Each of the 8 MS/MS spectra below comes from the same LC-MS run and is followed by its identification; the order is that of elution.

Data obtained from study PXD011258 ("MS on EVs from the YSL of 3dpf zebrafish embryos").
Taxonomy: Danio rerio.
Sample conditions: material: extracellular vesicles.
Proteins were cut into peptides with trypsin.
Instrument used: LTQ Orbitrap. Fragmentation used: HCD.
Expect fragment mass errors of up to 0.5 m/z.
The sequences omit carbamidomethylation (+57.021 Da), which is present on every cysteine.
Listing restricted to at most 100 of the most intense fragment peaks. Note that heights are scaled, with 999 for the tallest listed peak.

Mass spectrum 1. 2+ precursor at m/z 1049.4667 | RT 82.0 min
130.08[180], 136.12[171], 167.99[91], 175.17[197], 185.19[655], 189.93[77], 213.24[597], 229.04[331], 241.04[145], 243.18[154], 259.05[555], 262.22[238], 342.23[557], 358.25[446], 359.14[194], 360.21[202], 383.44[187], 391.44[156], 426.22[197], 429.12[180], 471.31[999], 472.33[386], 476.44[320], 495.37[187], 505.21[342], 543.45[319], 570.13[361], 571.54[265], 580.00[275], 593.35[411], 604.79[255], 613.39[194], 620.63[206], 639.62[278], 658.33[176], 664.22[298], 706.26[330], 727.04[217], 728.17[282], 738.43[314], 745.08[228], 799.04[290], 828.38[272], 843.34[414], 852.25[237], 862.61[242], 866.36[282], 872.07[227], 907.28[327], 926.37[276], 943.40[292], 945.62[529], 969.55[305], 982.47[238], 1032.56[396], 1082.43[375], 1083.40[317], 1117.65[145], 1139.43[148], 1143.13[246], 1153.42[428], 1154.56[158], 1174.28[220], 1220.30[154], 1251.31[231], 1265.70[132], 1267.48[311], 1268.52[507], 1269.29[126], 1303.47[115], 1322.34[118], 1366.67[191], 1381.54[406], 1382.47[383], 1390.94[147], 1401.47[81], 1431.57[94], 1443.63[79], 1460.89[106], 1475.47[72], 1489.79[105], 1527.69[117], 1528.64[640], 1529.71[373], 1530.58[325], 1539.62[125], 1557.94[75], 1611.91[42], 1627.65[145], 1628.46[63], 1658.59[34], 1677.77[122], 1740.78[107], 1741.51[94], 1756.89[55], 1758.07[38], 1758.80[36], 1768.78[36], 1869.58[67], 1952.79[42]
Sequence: LVEEVFNNATDCLSDEDK
ID confidence: very high
Mass error: -0.9 ppm
Assigned peaks: 130.08 [y1-NH3], 185.19 [a2], 213.24 [b2], 262.22 [y2], 342.23 [b3], 391.44 [y3], 471.31 [b4], 472.33 [b4 isotope], 570.13 [b5], 593.35 [y5], 706.26 [y6], 866.36 [y7], 943.40 [y16++], 945.62 [b8], 1082.43 [y9], 1083.40 [y9 isotope], 1117.65 [b10], 1153.42 [y10], 1154.56 [y10 isotope], 1267.48 [y11], 1381.54 [y12], 1382.47 [y12 isotope], 1528.64 [y13], 1529.71 [y13 isotope], 1627.65 [y14], 1628.46 [y14 isotope], 1756.89 [y15], 1758.07 [y15 isotope]

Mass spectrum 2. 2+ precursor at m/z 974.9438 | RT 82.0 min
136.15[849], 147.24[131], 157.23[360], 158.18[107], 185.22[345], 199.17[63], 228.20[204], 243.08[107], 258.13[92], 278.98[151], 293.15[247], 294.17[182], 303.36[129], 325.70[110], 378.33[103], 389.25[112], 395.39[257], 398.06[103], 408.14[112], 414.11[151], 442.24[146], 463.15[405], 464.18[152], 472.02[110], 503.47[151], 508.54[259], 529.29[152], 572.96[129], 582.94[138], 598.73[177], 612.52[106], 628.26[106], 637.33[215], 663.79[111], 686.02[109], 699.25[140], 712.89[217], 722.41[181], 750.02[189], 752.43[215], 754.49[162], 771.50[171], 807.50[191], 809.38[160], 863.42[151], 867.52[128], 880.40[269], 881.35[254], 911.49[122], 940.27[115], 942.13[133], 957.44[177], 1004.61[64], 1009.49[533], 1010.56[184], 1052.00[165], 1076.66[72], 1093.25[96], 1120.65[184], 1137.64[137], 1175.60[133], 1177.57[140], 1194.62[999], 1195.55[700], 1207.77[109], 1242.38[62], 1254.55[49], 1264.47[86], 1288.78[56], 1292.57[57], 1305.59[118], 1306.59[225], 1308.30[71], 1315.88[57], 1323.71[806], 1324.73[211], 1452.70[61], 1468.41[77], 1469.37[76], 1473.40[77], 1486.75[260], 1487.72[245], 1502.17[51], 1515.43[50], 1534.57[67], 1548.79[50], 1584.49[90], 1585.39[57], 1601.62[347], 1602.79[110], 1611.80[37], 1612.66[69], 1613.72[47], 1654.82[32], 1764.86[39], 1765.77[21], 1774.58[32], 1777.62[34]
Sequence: ALYDYEGQEQDELTFK
ID confidence: very high
Mass error: -0.4 ppm
Assigned peaks: 136.15 [immonium Y], 147.24 [y1], 157.23 [a2], 185.22 [b2], 378.33 [y3-NH3], 395.39 [y3], 463.15 [b4], 464.18 [b4 isotope], 508.54 [y4], 637.33 [y5], 752.43 [y6], 863.42 [y7-NH3], 880.40 [y7], 940.27 [b8], 1009.49 [y8], 1010.56 [y8 isotope], 1120.65 [y9-NH3], 1137.64 [y9], 1177.57 [y10-NH3], 1194.62 [y10], 1195.55 [y10 isotope], 1305.59 [y11-H2O], 1306.59 [y11-NH3], 1323.71 [y11], 1324.73 [y11 isotope], 1486.75 [y12], 1487.72 [y12 isotope], 1601.62 [y13], 1602.79 [y13 isotope], 1764.86 [y14], 1765.77 [y14 isotope]

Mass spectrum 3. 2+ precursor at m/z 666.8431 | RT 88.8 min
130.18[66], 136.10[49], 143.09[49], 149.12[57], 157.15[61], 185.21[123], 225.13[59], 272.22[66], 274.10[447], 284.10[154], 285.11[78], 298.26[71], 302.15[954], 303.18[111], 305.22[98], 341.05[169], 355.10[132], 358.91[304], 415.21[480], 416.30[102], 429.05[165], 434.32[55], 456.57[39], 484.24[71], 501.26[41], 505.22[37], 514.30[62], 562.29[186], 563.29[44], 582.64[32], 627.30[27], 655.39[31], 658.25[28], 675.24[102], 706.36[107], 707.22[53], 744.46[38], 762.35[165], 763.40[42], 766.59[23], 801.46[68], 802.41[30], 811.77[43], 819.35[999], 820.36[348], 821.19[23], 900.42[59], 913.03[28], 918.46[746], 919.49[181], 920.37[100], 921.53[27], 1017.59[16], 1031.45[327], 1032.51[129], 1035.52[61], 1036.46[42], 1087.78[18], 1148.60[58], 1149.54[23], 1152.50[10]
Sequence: DWLVGSLGAESAK
ID confidence: very high
Mass error: -0.4 ppm
Assigned peaks: 130.18 [y1-NH3], 274.10 [a2], 284.10 [b2-H2O], 302.15 [b2], 305.22 [y3], 415.21 [b3], 416.30 [b3 isotope], 434.32 [y4], 505.22 [y5], 514.30 [b4], 562.29 [y6], 563.29 [y6 isotope], 675.24 [y7], 744.46 [y8-H2O], 762.35 [y8], 763.40 [y8 isotope], 801.46 [y9-H2O], 819.35 [y9], 820.36 [y9 isotope], 900.42 [y10-H2O], 918.46 [y10], 919.49 [y10 isotope], 1031.45 [y11], 1032.51 [y11 isotope]

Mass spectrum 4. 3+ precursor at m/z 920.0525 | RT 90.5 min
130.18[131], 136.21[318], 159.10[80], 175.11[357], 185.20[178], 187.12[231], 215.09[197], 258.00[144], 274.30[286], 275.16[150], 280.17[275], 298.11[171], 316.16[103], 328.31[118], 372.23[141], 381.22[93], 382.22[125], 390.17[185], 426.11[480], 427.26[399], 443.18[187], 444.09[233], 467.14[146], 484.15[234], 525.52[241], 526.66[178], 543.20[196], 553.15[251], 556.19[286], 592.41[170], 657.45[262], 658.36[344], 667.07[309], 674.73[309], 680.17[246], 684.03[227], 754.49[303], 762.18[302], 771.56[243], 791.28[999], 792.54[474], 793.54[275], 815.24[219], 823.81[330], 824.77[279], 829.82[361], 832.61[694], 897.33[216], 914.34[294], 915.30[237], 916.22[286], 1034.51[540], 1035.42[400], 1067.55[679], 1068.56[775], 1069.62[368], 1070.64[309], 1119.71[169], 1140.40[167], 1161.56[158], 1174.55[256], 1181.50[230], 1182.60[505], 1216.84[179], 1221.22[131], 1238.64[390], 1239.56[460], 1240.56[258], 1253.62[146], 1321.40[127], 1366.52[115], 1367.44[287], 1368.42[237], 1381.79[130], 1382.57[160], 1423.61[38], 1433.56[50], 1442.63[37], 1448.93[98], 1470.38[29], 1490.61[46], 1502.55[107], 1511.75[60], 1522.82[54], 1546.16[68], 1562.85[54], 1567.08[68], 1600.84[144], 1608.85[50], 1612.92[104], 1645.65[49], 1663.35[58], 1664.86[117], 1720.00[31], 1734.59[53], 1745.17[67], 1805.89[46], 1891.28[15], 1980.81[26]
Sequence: QWEVCNDYPSLQGM(ox)GWCNNEVR
ID confidence: very high
Mass error: -0.5 ppm
Assigned peaks: 136.21 [immonium Y], 159.10 [immonium W], 175.11 [y1], 274.30 [y2], 298.11 [b2-NH3], 316.16 [y5++], 426.11 [b3-H2O], 444.09 [b3], 543.20 [b4], 684.03 [y11++], 791.28 [y6], 832.61 [y14++], 1034.51 [y8], 1035.42 [y8 isotope], 1174.55 [b9-H2O], 1181.50 [y9], 1238.64 [y10], 1366.52 [y11], 1645.65 [y14-H2O]

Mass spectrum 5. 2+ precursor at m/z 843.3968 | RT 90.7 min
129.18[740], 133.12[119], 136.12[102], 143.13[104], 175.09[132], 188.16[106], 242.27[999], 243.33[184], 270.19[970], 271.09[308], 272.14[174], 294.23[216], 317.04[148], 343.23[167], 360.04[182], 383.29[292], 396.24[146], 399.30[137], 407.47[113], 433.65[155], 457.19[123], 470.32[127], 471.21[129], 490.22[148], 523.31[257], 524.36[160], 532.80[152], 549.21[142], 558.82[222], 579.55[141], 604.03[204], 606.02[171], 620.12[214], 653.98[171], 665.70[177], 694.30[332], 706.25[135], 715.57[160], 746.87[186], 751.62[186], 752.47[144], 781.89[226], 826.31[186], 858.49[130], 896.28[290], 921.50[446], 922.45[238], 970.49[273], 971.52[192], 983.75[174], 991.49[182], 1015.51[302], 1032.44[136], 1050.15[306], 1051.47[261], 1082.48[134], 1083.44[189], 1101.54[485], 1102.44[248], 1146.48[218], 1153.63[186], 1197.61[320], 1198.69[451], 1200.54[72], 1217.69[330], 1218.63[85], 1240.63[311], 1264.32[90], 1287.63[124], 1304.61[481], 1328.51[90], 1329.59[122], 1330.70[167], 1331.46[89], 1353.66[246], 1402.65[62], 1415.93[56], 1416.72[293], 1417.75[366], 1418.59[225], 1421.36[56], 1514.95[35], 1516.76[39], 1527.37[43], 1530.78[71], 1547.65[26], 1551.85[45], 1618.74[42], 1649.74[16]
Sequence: AAQSMFEGLM(ox)NTLEK
ID confidence: high
Mass error: -0.6 ppm
Assigned peaks: 129.18 [y1-H2O], 143.13 [b2], 471.21 [b5-H2O], 490.22 [y4], 921.50 [y8], 922.45 [y8 isotope], 1032.44 [y9-H2O], 1082.48 [b10], 1197.61 [y10], 1328.51 [y11], 1415.93 [y12]

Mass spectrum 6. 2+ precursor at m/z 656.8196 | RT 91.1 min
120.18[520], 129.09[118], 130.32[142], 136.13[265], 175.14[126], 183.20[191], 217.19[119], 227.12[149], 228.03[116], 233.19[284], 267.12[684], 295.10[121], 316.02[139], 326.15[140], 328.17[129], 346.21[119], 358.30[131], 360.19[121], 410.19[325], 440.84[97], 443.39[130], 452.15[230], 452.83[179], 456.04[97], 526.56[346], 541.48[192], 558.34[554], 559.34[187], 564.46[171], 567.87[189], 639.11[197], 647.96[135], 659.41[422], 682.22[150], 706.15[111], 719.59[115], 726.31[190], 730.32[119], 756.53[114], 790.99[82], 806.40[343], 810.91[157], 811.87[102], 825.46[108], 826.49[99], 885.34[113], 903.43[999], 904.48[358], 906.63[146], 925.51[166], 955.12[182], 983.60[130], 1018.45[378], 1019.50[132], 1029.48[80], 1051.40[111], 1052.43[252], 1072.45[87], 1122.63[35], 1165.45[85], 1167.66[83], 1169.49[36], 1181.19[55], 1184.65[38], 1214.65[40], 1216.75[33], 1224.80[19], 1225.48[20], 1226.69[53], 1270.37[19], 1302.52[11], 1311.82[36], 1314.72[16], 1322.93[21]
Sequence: FFDPFTPTNAR
ID confidence: very high
Mass error: -0.1 ppm
Assigned peaks: 175.14 [y1], 267.12 [a2], 295.10 [b2], 360.19 [y3], 410.19 [b3], 452.15 [y8++], 558.34 [y5], 559.34 [y5 isotope], 647.96 [prec-H2O++], 659.41 [y6], 806.40 [y7], 903.43 [y8], 904.48 [y8 isotope], 1018.45 [y9], 1019.50 [y9 isotope], 1165.45 [y10]

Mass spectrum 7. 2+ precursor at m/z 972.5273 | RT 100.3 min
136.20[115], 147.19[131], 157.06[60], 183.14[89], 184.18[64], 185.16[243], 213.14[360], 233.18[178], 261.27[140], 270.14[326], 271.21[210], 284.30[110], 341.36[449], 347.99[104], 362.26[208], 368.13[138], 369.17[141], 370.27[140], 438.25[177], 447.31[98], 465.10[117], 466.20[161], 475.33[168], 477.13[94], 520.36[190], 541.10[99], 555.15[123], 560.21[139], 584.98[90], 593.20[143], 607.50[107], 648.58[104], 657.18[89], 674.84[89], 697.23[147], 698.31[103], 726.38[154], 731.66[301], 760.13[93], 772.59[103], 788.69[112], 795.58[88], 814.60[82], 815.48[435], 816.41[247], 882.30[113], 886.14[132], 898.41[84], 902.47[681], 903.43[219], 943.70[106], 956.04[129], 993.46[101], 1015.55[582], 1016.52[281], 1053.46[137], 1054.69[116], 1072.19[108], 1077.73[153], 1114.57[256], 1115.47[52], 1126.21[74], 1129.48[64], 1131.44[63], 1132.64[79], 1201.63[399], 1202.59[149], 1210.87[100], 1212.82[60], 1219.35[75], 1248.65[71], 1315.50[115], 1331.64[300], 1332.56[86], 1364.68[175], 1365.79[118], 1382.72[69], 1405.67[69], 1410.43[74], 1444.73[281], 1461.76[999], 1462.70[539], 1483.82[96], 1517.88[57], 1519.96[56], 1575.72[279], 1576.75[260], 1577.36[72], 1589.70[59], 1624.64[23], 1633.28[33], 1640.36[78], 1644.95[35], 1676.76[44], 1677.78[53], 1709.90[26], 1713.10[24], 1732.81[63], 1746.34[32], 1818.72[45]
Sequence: LVGVNPYSVLSPQDITNK
ID confidence: very high
Mass error: +1.9 ppm
Assigned peaks: 136.20 [immonium Y], 147.19 [y1], 185.16 [a2], 213.14 [b2], 261.27 [y2], 270.14 [b3], 362.26 [y3], 369.17 [b4], 466.20 [b5-NH3], 475.33 [y4], 726.38 [b7-NH3], 731.66 [y13++], 815.48 [y7], 816.41 [y7 isotope], 902.47 [y8], 903.43 [y8 isotope], 1015.55 [y9], 1016.52 [y9 isotope], 1114.57 [y10], 1115.47 [y10 isotope], 1129.48 [b11], 1201.63 [y11], 1202.59 [y11 isotope], 1364.68 [y12], 1365.79 [y12 isotope], 1444.73 [y13-NH3], 1461.76 [y13], 1462.70 [y13 isotope], 1575.72 [y14], 1576.75 [y14 isotope]

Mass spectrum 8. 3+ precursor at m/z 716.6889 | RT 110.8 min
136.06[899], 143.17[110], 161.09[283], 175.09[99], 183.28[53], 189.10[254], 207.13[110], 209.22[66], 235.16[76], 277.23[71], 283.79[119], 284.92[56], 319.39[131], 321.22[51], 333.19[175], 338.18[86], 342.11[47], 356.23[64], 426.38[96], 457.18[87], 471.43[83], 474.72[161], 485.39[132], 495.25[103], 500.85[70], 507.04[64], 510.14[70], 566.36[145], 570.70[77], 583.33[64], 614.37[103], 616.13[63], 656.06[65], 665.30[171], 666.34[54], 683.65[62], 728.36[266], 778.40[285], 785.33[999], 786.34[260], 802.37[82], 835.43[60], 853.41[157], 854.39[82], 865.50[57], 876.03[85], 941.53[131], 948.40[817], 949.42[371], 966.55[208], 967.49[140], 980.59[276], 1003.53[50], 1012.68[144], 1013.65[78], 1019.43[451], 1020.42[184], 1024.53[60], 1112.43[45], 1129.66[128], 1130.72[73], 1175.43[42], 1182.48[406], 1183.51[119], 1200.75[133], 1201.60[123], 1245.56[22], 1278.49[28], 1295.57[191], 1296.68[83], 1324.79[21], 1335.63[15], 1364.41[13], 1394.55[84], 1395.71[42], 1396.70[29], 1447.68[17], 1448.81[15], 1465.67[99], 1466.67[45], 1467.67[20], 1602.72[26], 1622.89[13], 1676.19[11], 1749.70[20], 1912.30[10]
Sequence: TSPIFHAVLYAYGNEFYR
ID confidence: very high
Mass error: -1.3 ppm
Assigned peaks: 136.06 [immonium Y], 161.09 [a2], 175.09 [y1], 189.10 [b2], 321.22 [y2-NH3], 338.18 [y2], 342.11 [b6++], 474.72 [y7++ or b9-H2O++], 485.39 [y3], 510.14 [y8++], 614.37 [y4], 665.30 [b6-H2O], 666.34 [b6-H2O isotope], 728.36 [y5], 785.33 [y6], 786.34 [y6 isotope], 802.37 [y13++], 835.43 [b8-H2O], 853.41 [b8], 854.39 [b8 isotope], 948.40 [y7], 949.42 [y7 isotope], 966.55 [b9], 967.49 [b9 isotope], 980.59 [y16++], 1019.43 [y8], 1020.42 [y8 isotope], 1129.66 [b10], 1130.72 [b10 isotope], 1182.48 [y9], 1183.51 [y9 isotope], 1200.75 [b11], 1201.60 [b11 isotope], 1278.49 [y10-NH3], 1295.57 [y10], 1296.68 [y10 isotope], 1394.55 [y11], 1395.71 [y11 isotope], 1465.67 [y12], 1466.67 [y12 isotope], 1602.72 [y13]